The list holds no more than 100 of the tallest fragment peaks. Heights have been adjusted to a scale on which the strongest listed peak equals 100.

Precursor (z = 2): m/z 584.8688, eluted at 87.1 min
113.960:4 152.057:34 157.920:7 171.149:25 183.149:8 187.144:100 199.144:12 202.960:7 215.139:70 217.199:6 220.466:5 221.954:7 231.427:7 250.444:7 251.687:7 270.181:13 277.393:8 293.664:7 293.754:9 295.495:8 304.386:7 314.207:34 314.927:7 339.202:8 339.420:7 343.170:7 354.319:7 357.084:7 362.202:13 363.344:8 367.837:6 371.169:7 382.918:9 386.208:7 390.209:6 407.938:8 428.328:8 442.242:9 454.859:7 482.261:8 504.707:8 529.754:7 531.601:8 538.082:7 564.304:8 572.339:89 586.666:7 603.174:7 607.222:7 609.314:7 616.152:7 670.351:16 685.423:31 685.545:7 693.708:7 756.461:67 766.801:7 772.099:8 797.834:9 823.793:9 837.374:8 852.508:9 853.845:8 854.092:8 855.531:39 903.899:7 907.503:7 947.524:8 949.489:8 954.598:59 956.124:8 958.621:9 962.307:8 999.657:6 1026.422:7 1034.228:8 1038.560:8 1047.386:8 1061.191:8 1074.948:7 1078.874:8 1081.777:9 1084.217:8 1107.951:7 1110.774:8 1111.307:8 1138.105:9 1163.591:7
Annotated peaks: 171.149 is int. VV-CO; 187.144 is a2; 199.144 is int. VV; 215.139 is b2; 270.181 is int. VVA; 314.207 is b3; 339.202 is int. PIQ; 362.202 is y3; 572.339 is y5; 685.423 is y6; 756.461 is y7; 855.531 is y8; 954.598 is y9
Leading candidate: TIVVALPIQSK
Estimated probability: 0.99
PTMs: none
Elemental formula: C54H97N13O15
Precursor mass error: +0.3 ppm
Bonds covered: 6 of 10
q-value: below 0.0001

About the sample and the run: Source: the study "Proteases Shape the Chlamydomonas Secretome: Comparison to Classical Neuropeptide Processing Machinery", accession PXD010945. The sample was prepared from Chlamydomonas reinhardtii. Sample details: material: soluble secretome of mating gametes; extract: SDS-PAGE gel slice, tryptic digest. Protein digestion was performed with trypsin. What were the spectra measured on? Orbitrap Fusion.